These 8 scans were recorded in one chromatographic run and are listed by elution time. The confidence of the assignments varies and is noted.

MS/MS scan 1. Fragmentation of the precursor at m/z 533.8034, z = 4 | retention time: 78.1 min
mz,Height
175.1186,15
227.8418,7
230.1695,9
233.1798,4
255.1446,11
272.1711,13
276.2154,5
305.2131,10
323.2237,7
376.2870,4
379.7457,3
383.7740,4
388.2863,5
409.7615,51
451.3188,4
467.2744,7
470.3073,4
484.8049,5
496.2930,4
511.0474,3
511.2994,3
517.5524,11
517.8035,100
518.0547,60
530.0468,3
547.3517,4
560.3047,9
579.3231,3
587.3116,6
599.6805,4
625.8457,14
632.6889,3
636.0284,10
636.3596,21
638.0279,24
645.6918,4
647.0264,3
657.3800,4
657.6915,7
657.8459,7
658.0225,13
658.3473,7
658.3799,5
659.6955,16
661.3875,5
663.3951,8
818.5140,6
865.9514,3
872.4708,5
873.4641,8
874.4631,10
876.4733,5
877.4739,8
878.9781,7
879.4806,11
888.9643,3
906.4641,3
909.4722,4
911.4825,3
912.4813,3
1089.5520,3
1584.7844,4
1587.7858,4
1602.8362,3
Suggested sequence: [TMTpro]-M[Oxidation]K[TMTpro]EGEN[Deamidated]NK[TMTpro]PR
How sure: almost certain, 99%
Also possible: none found
Marked peaks: 175.1186 (y1); 255.1446 (y2-NH3); 272.1711 (y2); 305.2131 (cleaved tag); 409.7615 (y4++); 467.2744 (y5++); 517.8035 (prec-CH4SO++++); 518.0547 (prec-CH4SO++++ 13C); 560.3047 (y7++); 657.8459 (b6++); 658.3473 (b6++ 13C); 818.5140 (y4)

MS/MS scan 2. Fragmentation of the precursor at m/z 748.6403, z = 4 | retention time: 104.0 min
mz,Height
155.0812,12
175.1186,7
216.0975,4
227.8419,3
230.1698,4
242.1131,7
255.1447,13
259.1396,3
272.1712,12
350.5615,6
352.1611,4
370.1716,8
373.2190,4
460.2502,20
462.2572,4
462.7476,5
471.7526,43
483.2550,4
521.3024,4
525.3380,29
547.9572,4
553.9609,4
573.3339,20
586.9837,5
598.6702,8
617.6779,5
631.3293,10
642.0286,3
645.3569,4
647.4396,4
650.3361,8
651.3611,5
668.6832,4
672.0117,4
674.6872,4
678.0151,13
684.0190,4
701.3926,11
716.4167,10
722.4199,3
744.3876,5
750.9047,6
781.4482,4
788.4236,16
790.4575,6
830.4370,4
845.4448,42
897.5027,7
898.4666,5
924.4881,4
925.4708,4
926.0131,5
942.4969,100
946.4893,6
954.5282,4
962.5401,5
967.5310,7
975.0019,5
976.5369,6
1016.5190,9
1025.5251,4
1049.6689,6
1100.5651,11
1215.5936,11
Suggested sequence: [TMTpro]-RS[Phospho]K[TMTpro]SPASTSSVN[Deamidated]GTPGSQLSTPR
How sure: highly likely, 90%
Also possible: none found
Marked peaks: 155.0812 (int(PG)); 175.1186 (y1); 216.0975 (int(SQ)); 242.1131 (int(PGS)); 255.1447 (y2-NH3); 272.1712 (y2); 370.1716 (int(PGSQ)); 373.2190 (y3); 460.2502 (y4); 462.7476 (y9-H2O++); 471.7526 (y9++); 483.2550 (int(PGSQL)); 525.3380 (b4-H3PO4++); 573.3339 (y5); 631.3293 (b12+++); 650.3361 (b13+++); 684.0190 (b14+++); 701.3926 (y6); 744.3876 (prec-NH3++++); 788.4236 (y7); 790.4575 (b10-H3PO4++); 830.4370 (b10-H2O++); 845.4448 (y8); 897.5027 (b12-H3PO4++); 924.4881 (y9-H2O); 925.4708 (y9-NH3); 926.0131 (b13-H3PO4++); 942.4969 (y9); 946.4893 (b12++); 975.0019 (b13++); 976.5369 (b14-H3PO4++); 1016.5190 (b14-H2O++); 1025.5251 (b14++); 1049.6689 (b4-H3PO4); 1100.5651 (y11); 1215.5936 (y12)

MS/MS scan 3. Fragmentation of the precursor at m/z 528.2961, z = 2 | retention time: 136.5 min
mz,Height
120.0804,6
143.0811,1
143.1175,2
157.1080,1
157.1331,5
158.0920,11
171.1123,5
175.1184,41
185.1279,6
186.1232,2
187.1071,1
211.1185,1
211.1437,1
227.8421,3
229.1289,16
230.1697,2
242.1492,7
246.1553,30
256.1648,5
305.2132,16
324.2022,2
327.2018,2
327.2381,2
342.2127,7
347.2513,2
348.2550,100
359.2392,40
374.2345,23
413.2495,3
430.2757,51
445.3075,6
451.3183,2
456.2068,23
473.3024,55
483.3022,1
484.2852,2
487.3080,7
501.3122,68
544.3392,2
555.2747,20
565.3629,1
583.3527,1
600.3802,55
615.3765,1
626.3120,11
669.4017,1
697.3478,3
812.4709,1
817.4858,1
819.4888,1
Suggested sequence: [TMTpro]-C[Trioxidation]VAALAR
How sure: highly likely, 90%
Also possible: none found
Marked peaks: 143.0811 (int(AA)); 143.1175 (int(VA-CO)); 157.1080 (y1-H2O); 157.1331 (int(AL-CO)); 158.0920 (y1-NH3); 171.1123 (int(VA)); 175.1184 (y1); 185.1279 (int(AL)); 229.1289 (y2-NH3); 242.1492 (int(VAA)); 246.1553 (y2); 256.1648 (int(AAL)); 305.2132 (cleaved tag); 327.2018 (int(AALA)); 342.2127 (y3-NH3); 359.2392 (y3); 413.2495 (y4-NH3); 430.2757 (y4); 456.2068 (b1); 484.2852 (y5-NH3); 501.3122 (y5); 555.2747 (b2); 583.3527 (y6-NH3); 600.3802 (y6); 626.3120 (b3); 697.3478 (b4)

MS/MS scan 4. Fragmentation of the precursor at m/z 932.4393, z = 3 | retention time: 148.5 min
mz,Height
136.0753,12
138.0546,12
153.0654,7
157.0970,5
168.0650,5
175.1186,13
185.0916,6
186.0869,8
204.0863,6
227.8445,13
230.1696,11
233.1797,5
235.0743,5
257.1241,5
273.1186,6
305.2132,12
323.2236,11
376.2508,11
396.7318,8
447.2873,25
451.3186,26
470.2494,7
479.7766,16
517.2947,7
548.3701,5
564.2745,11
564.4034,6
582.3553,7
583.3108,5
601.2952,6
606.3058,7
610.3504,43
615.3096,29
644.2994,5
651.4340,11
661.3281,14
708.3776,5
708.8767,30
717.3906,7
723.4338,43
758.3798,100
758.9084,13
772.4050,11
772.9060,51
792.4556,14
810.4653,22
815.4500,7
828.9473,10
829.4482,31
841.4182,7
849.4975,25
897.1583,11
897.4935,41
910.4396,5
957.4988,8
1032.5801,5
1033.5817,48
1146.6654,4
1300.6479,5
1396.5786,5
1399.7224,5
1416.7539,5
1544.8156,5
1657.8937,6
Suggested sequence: [TMTpro]-AAYLSM[Oxidation]SQGAVANANST[Phospho]PPPYER
How sure: highly likely, 90%
Also possible: [TMTpro]-AAYLSM[Oxidation]SQGAVANANS[Phospho]TPPPYER, less likely, 10%
The doubt is over which residue is modified.
Marked peaks (first sequence): 136.0753 (immonium Y); 175.1186 (y1); 257.1241 (int(QGA)); 273.1186 (int(SQG)); 305.2132 (cleaved tag); 376.2508 (b1); 447.2873 (b2); 564.2745 (y4); 582.3553 (a3); 610.3504 (b3); 644.2994 (y5-NH3); 661.3281 (y5); 723.4338 (b4); 758.3798 (y6); 792.4556 (b5-H2O); 810.4653 (b5); 841.4182 (y7-H3PO4); 957.4988 (b6); 1300.6479 (b10); 1396.5786 (y12); 1399.7224 (b11)

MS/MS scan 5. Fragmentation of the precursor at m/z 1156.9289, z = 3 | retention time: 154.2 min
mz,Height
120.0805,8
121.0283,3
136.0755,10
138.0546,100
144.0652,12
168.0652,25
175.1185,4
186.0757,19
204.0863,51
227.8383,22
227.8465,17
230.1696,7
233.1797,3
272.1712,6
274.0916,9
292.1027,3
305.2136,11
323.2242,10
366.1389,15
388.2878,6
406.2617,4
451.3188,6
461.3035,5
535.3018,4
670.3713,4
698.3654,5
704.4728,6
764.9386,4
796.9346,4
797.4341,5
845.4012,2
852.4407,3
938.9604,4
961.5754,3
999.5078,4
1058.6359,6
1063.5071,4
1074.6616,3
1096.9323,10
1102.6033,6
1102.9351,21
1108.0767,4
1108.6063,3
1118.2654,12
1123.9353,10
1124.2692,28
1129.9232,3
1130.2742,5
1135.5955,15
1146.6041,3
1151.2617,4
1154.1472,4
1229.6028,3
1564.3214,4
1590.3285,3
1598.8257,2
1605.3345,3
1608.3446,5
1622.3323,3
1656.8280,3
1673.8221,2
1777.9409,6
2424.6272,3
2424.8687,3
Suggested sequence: [TMTpro]-TEYM[Oxidation]AFPK[TMTpro]PFES[Phospho]SSSIGAEK[TMTpro]PR via the M+1 peak
How sure: less likely, 25%
Also possible: [TMTpro]-TEYM[Oxidation]AFPK[TMTpro]PFESS[Phospho]SSIGAEK[TMTpro]PR via the M+1 peak, less likely, 25%; [TMTpro]-TEYM[Oxidation]AFPK[TMTpro]PFESSSS[Phospho]IGAEK[TMTpro]PR via the M+1 peak, less likely, 25%; [TMTpro]-TEYM[Oxidation]AFPK[TMTpro]PFESSS[Phospho]SIGAEK[TMTpro]PR via the M+1 peak, less likely, 20%
The doubt is over which residue is modified.
Marked peaks (first sequence): 120.0805 (immonium F); 136.0755 (immonium Y); 175.1185 (y1); 272.1712 (y2); 305.2136 (cleaved tag); 406.2617 (b1); 535.3018 (b2); 670.3713 (a3); 698.3654 (b3); 704.4728 (y3); 796.9346 (b8++); 797.4341 (b8++ 13C); 845.4012 (b4); 852.4407 (b5-CH4SO); 961.5754 (y6); 999.5078 (b6-CH4SO); 1063.5071 (b6); 1074.6616 (y7); 1123.9353 (prec-H3PO4+++); 1124.2692 (prec-H3PO4+++ 13C); 1154.1472 (y16-H3PO4++); 1777.9409 (y14-H3PO4)

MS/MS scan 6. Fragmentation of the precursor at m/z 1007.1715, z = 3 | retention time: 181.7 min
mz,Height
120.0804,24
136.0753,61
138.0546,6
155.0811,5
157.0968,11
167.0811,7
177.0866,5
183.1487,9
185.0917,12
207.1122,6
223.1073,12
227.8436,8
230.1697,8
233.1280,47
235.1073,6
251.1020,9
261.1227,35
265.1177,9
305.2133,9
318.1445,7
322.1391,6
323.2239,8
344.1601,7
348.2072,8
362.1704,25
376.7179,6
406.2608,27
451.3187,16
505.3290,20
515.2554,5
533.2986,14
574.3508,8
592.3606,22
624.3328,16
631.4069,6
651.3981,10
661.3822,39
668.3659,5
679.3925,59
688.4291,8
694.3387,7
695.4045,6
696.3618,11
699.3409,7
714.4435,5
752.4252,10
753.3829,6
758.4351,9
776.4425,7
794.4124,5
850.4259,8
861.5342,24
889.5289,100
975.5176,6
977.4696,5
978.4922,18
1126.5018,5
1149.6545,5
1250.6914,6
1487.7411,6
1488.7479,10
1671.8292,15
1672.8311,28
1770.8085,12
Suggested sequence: [TMTpro]-TVSSPIPYTPS[Phospho]PSSSRPISPGLSYAS
How sure: more likely than not, 65%
Also possible: [TMTpro]-TVSSPIPYTPSPSSSRPIS[Phospho]PGLSYAS, less likely, 15%
The doubt is over which residue is modified.
Marked peaks (first sequence): 136.0753 (immonium Y); 155.0811 (int(PG)); 157.0968 (int(SP-CO)); 167.0811 (int(SP-H2O)); 177.0866 (y2); 185.0917 (int(SP)); 207.1122 (int(YA-CO)); 223.1073 (int(SY-CO)); 233.1280 (int(PY-CO)); 235.1073 (int(YA)); 251.1020 (int(SY)); 261.1227 (int(PY)); 265.1177 (int(YT)); 305.2133 (cleaved tag); 322.1391 (y3-H2O); 344.1601 (int(PYT-H2O)); 362.1704 (int(PYT)); 406.2608 (b1); 505.3290 (b2); 515.2554 (int(PSSSR)); 574.3508 (b3-H2O); 592.3606 (b3); 651.3981 (a4); 661.3822 (b4-H2O); 679.3925 (b4); 694.3387 (y7); 753.3829 (y15++); 758.4351 (b5-H2O); 776.4425 (b5); 861.5342 (a6); 889.5289 (b6); 1149.6545 (b8); 1250.6914 (b9); 1487.7411 (y15-H2O); 1488.7479 (y15-H2O 13C); 1671.8292 (y17-H3PO4); 1672.8311 (y17-H3PO4 13C)

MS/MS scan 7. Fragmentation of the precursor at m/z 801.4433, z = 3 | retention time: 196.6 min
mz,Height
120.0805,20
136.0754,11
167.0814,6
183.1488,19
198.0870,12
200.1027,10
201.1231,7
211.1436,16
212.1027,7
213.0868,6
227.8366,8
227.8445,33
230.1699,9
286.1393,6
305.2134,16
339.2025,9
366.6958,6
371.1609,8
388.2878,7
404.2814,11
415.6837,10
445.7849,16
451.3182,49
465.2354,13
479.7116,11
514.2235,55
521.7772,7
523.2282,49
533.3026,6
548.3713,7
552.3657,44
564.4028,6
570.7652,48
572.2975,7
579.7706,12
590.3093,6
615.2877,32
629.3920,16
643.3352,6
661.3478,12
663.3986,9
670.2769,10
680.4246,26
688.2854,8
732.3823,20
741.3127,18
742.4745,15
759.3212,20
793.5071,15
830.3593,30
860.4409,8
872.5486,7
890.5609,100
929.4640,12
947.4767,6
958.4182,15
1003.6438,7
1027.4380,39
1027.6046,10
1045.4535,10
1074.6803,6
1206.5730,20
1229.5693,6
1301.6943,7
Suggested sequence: [TMTpro]-S[Phospho]ESAAQSLAVALPLQTK[TMTpro]
How sure: highly likely, 90%
Also possible: [TMTpro]-SES[Phospho]AAQSLAVALPLQTK[TMTpro], less likely, 5%
The doubt is over which residue is modified.
Marked peaks (first sequence): 183.1488 (int(LP-CO)); 200.1027 (int(AQ)); 201.1231 (int(SL)); 211.1436 (int(LP)); 305.2134 (cleaved tag); 339.2025 (int(PLQ)); 445.7849 (y5++); 451.3182 (y1); 552.3657 (y2); 590.3093 (b3-H3PO4); 661.3478 (b4-H3PO4); 663.3986 (y3-NH3); 670.2769 (b3-H2O); 680.4246 (y3); 688.2854 (b3); 732.3823 (b5-H3PO4); 741.3127 (b4-H2O); 759.3212 (b4); 793.5071 (y4); 830.3593 (b5); 860.4409 (b6-H3PO4); 872.5486 (y5-H2O); 890.5609 (y5); 947.4767 (b7-H3PO4); 958.4182 (b6); 1003.6438 (y6); 1027.4380 (b7-H2O); 1045.4535 (b7); 1074.6803 (y7); 1229.5693 (b9); 1301.6943 (b11-H3PO4)

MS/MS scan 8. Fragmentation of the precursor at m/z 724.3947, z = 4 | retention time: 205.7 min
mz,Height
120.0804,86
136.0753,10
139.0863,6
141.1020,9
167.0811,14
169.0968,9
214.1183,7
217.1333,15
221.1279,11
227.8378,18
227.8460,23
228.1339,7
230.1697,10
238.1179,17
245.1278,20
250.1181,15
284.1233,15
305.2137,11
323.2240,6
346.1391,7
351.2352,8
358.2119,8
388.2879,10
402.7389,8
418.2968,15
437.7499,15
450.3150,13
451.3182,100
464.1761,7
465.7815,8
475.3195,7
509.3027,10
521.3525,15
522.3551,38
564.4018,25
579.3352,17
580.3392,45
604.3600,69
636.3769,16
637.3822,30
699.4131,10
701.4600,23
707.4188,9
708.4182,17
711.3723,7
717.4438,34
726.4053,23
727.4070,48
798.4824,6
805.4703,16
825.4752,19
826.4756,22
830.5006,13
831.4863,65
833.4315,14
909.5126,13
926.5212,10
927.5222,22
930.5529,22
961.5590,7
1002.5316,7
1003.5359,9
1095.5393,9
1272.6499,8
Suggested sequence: [TMTpro]-LGEINVIGEPFLNVNC[Trioxidation]EHIK[TMTpro]
How sure: highly likely, 85%
Also possible: none found
Marked peaks: 120.0804 (immonium F); 214.1183 (int(NV)); 217.1333 (int(PF-CO)); 228.1339 (int(IN)); 245.1278 (int(PF)); 284.1233 (int(GEP)); 305.2137 (cleaved tag); 351.2352 (y3++); 358.2119 (int(PFL)); 418.2968 (b1); 451.3182 (y1); 475.3195 (b2); 564.4018 (y2); 604.3600 (b3); 701.4600 (y3); 711.3723 (y9++); 717.4438 (b4); 830.5006 (y4); 831.4863 (b5); 833.4315 (y11++); 930.5529 (b6); 1095.5393 (y6)

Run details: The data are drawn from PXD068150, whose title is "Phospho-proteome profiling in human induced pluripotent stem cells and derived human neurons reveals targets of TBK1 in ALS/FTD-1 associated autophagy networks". Sample origin: Homo sapiens. Conditions of this sample: method: TMTpro 18-plex, Orbitrap HCD MS2. Digested with trypsin. Which fragmentation method? HCD.